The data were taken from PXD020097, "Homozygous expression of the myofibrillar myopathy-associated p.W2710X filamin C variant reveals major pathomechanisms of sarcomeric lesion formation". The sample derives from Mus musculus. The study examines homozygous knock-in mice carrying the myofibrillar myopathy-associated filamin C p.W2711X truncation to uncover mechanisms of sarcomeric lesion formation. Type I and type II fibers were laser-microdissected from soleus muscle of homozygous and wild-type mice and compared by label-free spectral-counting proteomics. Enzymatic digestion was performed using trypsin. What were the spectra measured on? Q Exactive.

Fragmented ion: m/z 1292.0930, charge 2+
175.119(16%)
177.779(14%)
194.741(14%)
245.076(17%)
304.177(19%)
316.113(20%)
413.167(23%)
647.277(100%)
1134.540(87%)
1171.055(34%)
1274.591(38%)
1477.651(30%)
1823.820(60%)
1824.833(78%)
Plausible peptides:
  (fo)-SEAPPHIFSISDNAYQYMLTDR	unlikely, 30%
  S(fo)EAPPHIFSISDNAYQYMLTDR	unlikely, 5%
Neutral mass: 2582.171 Da
Assignments (top candidate):
175.119: y1
1274.591: y10
1823.820: y15
1134.540: y19²⁺
245.076: b2
316.113: b3
413.167: b4
647.277: b6
1477.651: b14-NH3
1824.833: y15+i